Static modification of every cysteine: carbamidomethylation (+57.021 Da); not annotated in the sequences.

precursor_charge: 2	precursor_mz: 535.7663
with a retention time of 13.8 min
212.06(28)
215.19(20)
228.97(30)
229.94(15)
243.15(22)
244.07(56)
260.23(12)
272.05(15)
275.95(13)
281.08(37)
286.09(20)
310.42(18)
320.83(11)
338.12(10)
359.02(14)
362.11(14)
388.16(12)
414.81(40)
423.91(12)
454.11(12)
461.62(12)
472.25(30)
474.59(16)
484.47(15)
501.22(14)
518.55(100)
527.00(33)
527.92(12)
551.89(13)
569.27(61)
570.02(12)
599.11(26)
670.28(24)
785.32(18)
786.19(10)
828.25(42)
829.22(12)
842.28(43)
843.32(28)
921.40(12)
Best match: IETQGHETR
Confidence: very high
Modifications: none
Explained intensity: 28%
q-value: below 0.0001
Protein's organism: Bacillus subtilis
Observed mass: 1069.518 Da
Order not shown by the fragments: I1-E2, T3-Q4, G5-E7, T8-R9
Peak annotations:
212.06(28) ?
215.19(20) a2
228.97(30) ?
229.94(15) ?
243.15(22) b2
244.07(56) ?
260.23(12) ?
272.05(15) ?
275.95(13) y2
281.08(37) ?
286.09(20) ?
310.42(18) ?
320.83(11) ?
338.12(10) ?
359.02(14) ?
362.11(14) ?
388.16(12) y3-NH3
414.81(40) y7++
423.91(12) ?
454.11(12) b4-H2O
461.62(12) ?
472.25(30) b4
474.59(16) ?
484.47(15) ?
501.22(14) ?
518.55(100) ?
527.00(33) parent-H2O++
527.92(12) ?
551.89(13) ?
569.27(61) ?
570.02(12) ?
599.11(26) y5
670.28(24) ?
785.32(18) ?
786.19(10) ?
828.25(42) y7
829.22(12) y7 isotope
842.28(43) ?
843.32(28) ?
921.40(12) ?

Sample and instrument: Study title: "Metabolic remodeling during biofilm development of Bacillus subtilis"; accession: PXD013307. The sample was prepared from Bacillus subtilis subsp. subtilis NCIB 3610 = ATCC 6051 = DSM 10. The protein sample was treated with trypsin for digestion. Fragmentation | HCD. MS2 resolution: low (0.5 m/z tolerance).